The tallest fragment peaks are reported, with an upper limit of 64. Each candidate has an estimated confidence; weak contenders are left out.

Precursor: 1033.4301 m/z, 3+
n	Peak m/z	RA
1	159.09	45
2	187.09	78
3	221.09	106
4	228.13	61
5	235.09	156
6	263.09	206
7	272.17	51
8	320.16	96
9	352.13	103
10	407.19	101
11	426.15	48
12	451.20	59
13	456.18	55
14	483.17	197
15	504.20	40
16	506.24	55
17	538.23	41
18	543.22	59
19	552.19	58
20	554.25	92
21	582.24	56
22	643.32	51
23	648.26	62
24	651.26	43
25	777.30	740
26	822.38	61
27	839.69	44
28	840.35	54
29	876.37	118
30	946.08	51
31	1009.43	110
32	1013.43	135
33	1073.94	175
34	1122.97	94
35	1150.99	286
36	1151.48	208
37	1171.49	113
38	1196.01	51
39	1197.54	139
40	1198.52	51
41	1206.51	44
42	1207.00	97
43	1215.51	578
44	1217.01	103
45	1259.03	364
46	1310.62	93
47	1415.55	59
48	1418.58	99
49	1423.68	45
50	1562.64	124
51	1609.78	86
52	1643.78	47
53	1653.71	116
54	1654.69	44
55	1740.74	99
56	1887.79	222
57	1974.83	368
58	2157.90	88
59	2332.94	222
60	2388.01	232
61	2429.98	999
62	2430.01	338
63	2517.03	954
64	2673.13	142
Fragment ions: 272.17 y2+ +PR; 777.30 y4+ +PC[+305.0682]; 876.37 y5+ +V; 1013.43 y6+ +H; 1171.49 y8+ +SA; 1415.55 y10+ +ED; 1562.64 y11+ +F; 1887.79 y14+ +PID; 1974.83 y15+ +S; 1073.94 y17++ +GD; 2332.94 y18+ +W; 2430.01 y19+ +P; 1215.51 y19++; 2517.03 y20+ +S; 1259.03 y20++; 2673.13 y22+ +GV; 1418.58 y23++ +Y; 263.09 b2+ +MM; 426.15 b3+ +Y; 483.17 b4+ +G; 582.24 b5+ +V; 1009.43 b9+; 1206.51 y19-H2O++; 1207.00 y19-NH3++; 651.26 b6-H2O+; 235.09 a2+; 554.25 a5+; 221.09 YG internal; 320.16 YGV internal; 352.13 MYG internal; 407.19 YGVS internal; 451.20 MYGV internal; 456.18 PWGD internal; 543.22 PWGDS internal; 159.09 immonium W
Sequences that fit:
  MMYGVSPWGDSPIDFEDSAHVPC[+305.0682]PR (85%)
  none of these (15%)
PTMs: glutathionylation on C23
Protein: Acetyl-CoA carboxylase 1 (ACACA, Q13085)
Species: Homo sapiens
Order not shown by the fragments: P12-D14, E16-D17, S18-A19, P22-C23, P24-R25

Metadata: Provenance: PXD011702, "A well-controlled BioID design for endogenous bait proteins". The biological source of the sample is Homo sapiens. Sample details: strain: HCT116; material: cells; treatment: doxorubicin and biotin; dose: doxorubicin 1 µM; biotin 50 µM; time: 24 h; medium: McCoy's 5A with dialyzed FBS; extract: streptavidin enrichment of biotinylated proteins. Digested with trypsin. Spectrometer: Q Exactive. Note that fragments of known charge are reported as if singly charged.